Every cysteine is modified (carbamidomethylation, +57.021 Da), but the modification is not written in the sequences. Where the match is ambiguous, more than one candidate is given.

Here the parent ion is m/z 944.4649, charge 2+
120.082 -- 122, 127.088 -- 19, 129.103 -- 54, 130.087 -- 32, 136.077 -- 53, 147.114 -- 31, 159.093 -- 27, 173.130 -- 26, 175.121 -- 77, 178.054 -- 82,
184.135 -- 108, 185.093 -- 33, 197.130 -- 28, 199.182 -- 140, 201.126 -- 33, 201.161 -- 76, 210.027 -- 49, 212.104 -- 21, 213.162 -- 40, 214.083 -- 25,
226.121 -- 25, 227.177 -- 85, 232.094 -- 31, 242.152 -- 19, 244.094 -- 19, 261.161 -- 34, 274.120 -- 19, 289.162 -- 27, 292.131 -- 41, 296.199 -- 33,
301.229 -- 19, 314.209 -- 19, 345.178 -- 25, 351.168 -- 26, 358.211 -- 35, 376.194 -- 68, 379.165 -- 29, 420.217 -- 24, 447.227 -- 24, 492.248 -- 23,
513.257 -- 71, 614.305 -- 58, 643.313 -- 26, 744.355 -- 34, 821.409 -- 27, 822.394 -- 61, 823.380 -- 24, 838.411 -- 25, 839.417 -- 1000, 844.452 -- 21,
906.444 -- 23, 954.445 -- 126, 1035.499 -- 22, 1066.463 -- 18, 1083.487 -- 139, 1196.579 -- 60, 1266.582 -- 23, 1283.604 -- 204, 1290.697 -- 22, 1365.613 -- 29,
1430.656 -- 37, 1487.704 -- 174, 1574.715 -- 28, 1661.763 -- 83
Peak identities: y1 (175.12); y2 (289.16); y3 (376.19); y4 (513.26); y5 (614.31); y7 (839.42); y8 (954.45); y9 (1083.49); y10 (1196.58); y11 (1283.60); y12 (1430.66); y13 (1487.70); y13++ (744.36); y14 (1574.72); y15 (1661.76); b2 (227.18); b3 (314.21); y7-H2O (821.41); y7-NH3 (822.39); y9-NH3 (1066.46); y11-NH3 (1266.58); b3-H2O (296.20); a2 (199.18); int(LS-CO) (173.13); int(LS) (201.13); int(SSG-H2O) (214.08); int(PQ) (226.12); int(SSG) (232.09); int(SGF-H2O) (274.12); int(SGF) (292.13); int(LSSG) (345.18); int(SSGF) (379.17); Imm-F (120.08)
Leading candidate: LLSSGFSLEDPQTHSNR
Posterior probability: 99%
Modifications: none | Molecular formula: C80H126N24O29 | Monoisotopic mass: 1886.9123 Da | Mass error: +1.6 ppm | Intensity explained: 74% | Protein's organism: Homo sapiens

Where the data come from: Material from Homo sapiens was analysed. Proximity-labelling proteomics to find proteins interacting with the Kv1.3 potassium channel in Jurkat T cells. TurboID was fused to the N or C terminus of Kv1.3, or to a C-terminal fusion lacking the PDZ-binding motif, and stably expressed. Biotinylated proteins (streptavidin pull-down) and whole-cell proteomes were compared with untransduced control cells (n=3 per group). Sample details: strain: Jurkat clone E6-1; material: cells; medium: RPMI-1640 with 10% FBS. Proteolytic enzyme: trypsin. Instrument = Q Exactive. Fragment peaks have been charge-reduced to 1+ wherever their charge could be determined.